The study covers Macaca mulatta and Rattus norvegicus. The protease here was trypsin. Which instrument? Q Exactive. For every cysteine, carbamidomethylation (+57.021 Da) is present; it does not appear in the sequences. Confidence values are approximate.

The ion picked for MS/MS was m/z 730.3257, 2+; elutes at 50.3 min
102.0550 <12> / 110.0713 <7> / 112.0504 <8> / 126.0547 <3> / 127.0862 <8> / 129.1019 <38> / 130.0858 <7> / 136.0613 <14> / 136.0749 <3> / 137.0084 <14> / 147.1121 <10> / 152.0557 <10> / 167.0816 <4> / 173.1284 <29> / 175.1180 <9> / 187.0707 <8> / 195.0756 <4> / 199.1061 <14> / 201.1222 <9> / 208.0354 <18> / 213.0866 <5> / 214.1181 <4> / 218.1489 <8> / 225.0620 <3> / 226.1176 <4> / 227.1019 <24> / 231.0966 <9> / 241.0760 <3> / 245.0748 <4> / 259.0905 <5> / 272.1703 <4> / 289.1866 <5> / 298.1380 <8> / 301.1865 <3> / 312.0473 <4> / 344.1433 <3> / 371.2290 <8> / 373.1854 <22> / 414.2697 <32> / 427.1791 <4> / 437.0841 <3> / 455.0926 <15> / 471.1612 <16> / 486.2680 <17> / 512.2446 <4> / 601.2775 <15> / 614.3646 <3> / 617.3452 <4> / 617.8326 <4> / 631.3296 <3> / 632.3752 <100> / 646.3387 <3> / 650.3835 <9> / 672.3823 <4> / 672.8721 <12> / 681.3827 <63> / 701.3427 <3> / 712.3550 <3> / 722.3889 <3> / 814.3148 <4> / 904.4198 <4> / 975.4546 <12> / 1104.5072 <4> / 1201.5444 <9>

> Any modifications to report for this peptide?
The answer is no.

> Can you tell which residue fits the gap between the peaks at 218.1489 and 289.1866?
The gap equals 71.0377 and corresponds to alanine (A), which has a residue mass of 71.0371.

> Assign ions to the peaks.
y(1)+ +K at 147.1121 | y(2)+ +A at 218.1489 | y(3)+ +A at 289.1866 | y(6)+ +EEV at 646.3387 | y(8)+ +EE at 904.4198 | y(9)+ +A at 975.4546 | y(10)+ +E at 1104.5072 | y(11)+ +P at 1201.5444 | y(11)++ at 601.2775 | b(2)+ +EE at 259.0905 | b(7)+ at 814.3148 | y(1)-H2O+ at 129.1019 | y(1)-NH3+ at 130.0858 | y(2)-NH3+ at 201.1222 | y(4)-NH3+ at 371.2290 | a(1)+ at 102.0550 | a(2)+ at 231.0966

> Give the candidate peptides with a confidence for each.
EEPEAEEEEVAAK 99%